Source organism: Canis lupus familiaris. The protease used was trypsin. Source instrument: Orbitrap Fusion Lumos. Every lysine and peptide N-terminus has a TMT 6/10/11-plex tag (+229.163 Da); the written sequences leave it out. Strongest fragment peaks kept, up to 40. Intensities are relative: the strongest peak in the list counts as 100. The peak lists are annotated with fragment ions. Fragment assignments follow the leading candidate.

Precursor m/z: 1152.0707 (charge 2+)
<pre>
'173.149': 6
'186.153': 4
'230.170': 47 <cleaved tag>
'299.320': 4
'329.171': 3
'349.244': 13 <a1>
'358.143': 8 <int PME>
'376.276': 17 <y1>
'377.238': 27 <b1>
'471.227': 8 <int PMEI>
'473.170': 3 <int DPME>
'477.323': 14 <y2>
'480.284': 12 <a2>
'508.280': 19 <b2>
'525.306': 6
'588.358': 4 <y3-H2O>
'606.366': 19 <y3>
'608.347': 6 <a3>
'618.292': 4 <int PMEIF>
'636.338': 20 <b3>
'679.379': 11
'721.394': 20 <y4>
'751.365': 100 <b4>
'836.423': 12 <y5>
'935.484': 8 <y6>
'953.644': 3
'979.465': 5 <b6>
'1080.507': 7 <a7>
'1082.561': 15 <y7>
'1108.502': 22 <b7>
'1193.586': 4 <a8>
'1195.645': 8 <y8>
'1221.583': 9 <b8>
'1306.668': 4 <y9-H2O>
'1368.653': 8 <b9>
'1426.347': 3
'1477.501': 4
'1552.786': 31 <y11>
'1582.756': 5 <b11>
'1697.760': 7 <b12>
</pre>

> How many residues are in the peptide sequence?
The peptide is 15 residues long.

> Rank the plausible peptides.
FMQDPMEIFVDDETK
Certainty: confident
Other possibilities: n/a

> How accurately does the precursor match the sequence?
Theory gives m/z 1152.0706; the error is then +0.1 ppm.

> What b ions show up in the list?
b1, b2, b3, b4, b6, b7, b8, b9, b11 and b12.

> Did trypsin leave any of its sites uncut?
Missed sites: 0.